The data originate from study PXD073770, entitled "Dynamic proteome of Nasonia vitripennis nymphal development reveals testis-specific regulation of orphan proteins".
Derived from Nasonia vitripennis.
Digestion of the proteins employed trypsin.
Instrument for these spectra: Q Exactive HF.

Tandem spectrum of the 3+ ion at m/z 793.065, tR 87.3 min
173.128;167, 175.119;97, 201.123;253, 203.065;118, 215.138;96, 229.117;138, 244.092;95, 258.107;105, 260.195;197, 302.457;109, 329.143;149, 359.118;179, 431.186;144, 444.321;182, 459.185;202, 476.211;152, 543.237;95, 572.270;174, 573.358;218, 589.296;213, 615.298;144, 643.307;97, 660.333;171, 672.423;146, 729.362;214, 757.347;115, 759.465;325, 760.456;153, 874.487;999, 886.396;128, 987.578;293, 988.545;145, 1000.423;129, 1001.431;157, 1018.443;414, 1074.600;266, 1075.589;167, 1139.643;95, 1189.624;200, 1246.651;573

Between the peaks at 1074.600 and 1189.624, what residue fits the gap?
The spacing comes out at 115.024. That corresponds to aspartate (D), residue mass 115.027.

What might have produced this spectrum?
QEAFLANEDLGDSLDSVEALIK - 99%

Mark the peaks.
173.128 internal SL-CO | 201.123 internal SL | 203.065 internal DS | 229.117 internal DL | 244.092 internal NE | 258.107 b2 | 260.195 y2 | 329.143 b3 | 359.118 internal NED | 444.321 y4 | 459.185 b4-NH3 | 476.211 b4 | 572.270 b5-NH3 | 573.358 y5 | 589.296 b5 | 643.307 b6-NH3 | 660.333 b6 | 672.423 y6 | 729.362 y14-NH3^2 | 757.347 b7-NH3 | 759.465 y7 | 874.487 y8 | 886.396 b8-NH3 | 987.578 y9 | 1000.423 b9-H2O | 1001.431 b9-NH3 | 1018.443 b9 | 1074.600 y10 | 1189.624 y11 | 1246.651 y12

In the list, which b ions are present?
b2, b3, b4, b5, b6 and b9.

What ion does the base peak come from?
m/z 874.487 represents y8, namely the last 8 residues (DSVEALIK), charge 1+.